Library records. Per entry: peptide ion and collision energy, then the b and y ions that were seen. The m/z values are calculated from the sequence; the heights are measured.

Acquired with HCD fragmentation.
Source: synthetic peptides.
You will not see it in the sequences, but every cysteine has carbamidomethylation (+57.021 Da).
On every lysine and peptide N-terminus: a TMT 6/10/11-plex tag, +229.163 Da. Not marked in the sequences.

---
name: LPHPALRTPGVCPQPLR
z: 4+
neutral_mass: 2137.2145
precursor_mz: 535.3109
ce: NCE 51
MZ: [1023.540,926.488,781.435,770.398,745.456,635.385,610.367,577.366,513.314,507.824,440.307,385.256,373.232,343.254,289.187,288.203,193.132,175.119]
ab: [5.0,2.0,1.0,4.0,1.0,3.0,20.0,14.0,3.0,2.0,13.0,23.0,4.0,100.0,5.0,4.0,1.0,29.0]
annotation: ["y9","y8","y14^2","y6","b5","b10^2","y5","b3","y4","b7^2","b2","y3","b5^2","b1","b3^2","y2","y3^2","y1"]

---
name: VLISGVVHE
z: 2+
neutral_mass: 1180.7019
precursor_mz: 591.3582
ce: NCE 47
MZ: [798.529,699.460,642.439,555.407,442.323,329.239,285.119]
ab: [21.0,90.0,41.0,42.0,100.0,84.0,70.0]
annotation: ["b6","b5","b4","b3","b2","b1","y2"]

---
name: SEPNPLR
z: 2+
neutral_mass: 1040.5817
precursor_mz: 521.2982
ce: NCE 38
MZ: [867.477,754.393,725.394,657.341,596.352,543.298,499.299,446.245,385.256,317.202,175.119]
ab: [19.0,9.0,6.0,100.0,67.0,8.0,3.0,66.0,10.0,14.0,91.0]
annotation: ["b6","b5","y6","b4","y5","b3","y4","b2","y3","b1","y1"]

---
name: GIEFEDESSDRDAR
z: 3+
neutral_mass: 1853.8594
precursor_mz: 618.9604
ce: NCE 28
MZ: [1338.590,1136.531,1049.499,920.456,840.881,806.375,805.363,747.849,676.387,663.781,529.318,525.726,468.212,403.691,400.276,361.183,316.659,287.192,259.146,246.156,175.119]
ab: [3.0,1.0,4.0,15.0,5.0,24.0,87.0,2.0,6.0,5.0,12.0,10.0,43.0,16.0,3.0,3.0,8.0,1.0,27.0,100.0,10.0]
annotation: ["b10","b8","b7","b6","b13^2","y7","b12^2","b11^2","b4","y11^2","b3","y9^2","y8^2","y7^2","b2","y3","y5^2","b1","y4^2","y2","y1"]

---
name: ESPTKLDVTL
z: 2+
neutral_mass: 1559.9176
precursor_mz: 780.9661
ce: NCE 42
MZ: [1229.714,1202.719,1115.687,1001.603,917.587,715.419,664.895,644.345,615.361,558.347,557.847,501.305,447.245,446.245,359.213,332.218,233.150,132.102]
ab: [2.0,3.0,5.0,3.0,3.0,3.0,6.0,7.0,100.0,3.0,7.0,14.0,5.0,26.0,42.0,4.0,4.0,1.0]
annotation: ["b7","y9","y8","b5","y6","b9^2","b8^2","b4","b7^2","y8^2","b6^2","b5^2","y4","b2","b1","y3","y2","y1"]

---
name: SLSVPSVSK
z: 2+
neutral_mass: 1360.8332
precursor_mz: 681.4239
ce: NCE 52
MZ: [800.472,746.461,649.408,616.387,562.376,517.318,463.308,430.286,376.276,317.202]
ab: [1.0,11.0,6.0,8.0,5.0,80.0,23.0,74.0,20.0,100.0]
annotation: ["b6","y5","y4","b4","y3","b3","y2","b2","y1","b1"]